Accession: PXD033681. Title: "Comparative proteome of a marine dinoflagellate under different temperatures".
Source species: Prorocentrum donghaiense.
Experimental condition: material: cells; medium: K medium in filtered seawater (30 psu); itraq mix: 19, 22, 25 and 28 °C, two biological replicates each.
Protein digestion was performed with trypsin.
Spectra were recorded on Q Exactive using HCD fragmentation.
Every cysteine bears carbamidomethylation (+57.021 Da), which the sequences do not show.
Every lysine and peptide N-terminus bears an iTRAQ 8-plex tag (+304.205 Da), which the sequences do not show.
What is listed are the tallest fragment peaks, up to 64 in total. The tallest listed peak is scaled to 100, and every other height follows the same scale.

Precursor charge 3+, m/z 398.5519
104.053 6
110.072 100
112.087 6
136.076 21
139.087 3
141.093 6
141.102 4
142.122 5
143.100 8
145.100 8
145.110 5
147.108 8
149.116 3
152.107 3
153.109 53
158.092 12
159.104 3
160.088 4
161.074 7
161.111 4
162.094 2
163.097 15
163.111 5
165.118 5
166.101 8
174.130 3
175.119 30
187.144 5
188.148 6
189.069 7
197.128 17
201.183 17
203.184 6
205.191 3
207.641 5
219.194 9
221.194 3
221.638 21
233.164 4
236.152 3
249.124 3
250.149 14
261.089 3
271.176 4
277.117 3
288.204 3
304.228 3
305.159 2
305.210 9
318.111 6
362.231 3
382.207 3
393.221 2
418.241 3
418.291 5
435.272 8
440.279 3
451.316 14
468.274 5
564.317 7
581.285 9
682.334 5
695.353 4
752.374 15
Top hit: HGMEFLR
Confidence in the match: 0.99
Mods: only the fixed ones | Intensity explained: 43% | Cleavages seen: 6 of 6 | Protein: Aminoacyl-transfer RNA synthetases class-II family profile domain-containing protein (PCOR1329_LOCUS22849, A0ABN9RX05) | Order not fixed by the main ion series: none
Fragment assignments:
imm. M: 104.053
imm. H: 110.072
imm. R-NH3: 112.087
y1-NH3: 158.092
y1: 175.119
b1^2: 221.638
b2^2: 250.149
y2-NH3: 271.176
y2: 288.204
intact tag: 305.210
internal GME: 318.111
y3-NH3: 418.241
y3: 435.272
y4: 564.317
y5: 695.353
y6: 752.374